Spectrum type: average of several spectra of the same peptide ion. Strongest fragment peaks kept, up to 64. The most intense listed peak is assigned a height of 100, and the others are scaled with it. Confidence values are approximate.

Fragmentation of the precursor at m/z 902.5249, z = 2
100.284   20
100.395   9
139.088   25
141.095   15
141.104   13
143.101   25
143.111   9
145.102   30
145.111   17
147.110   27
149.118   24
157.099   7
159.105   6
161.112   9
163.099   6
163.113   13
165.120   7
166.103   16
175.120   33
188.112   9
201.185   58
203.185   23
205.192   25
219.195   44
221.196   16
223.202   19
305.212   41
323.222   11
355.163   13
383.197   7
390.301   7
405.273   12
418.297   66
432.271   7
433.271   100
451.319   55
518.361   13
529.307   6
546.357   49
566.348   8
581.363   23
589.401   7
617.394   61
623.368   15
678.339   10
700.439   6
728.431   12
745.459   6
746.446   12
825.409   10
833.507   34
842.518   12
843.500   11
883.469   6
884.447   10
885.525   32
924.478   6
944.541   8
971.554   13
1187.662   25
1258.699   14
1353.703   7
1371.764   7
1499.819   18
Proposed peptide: [+304.2054]-QIAPEQPLGDK[+304.2054]
Probability: 99%
Mods: an iTRAQ 8-plex tag on the N-terminus and an iTRAQ 8-plex tag on K11
Molecular formula: C66[13C]14H134N20[15N]2O24
Theoretical neutral mass: 1803.0352 Da
Matched intensity: 38%
Protein: Intermembrane phospholipid transport system binding protein MlaC (mlaC, P0ADV7)
Protein positions: 118-128
Fragment assignments: [(305.21, "cleaved tag"), (355.16, "internal PEQ"), (383.20, "internal PLGD"), (405.27, "a1"), (433.27, "b1"), (451.32, "y1"), (518.36, "a2"), (546.36, "b2"), (566.35, "y2"), (589.40, "a3"), (617.39, "b3"), (623.37, "y3"), (833.51, "y5"), (944.54, "y6-NH3"), (971.55, "b6"), (1187.66, "y8"), (1258.70, "y9")]

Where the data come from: The sample derives from Escherichia coli. Ion dissociation was performed by HCD.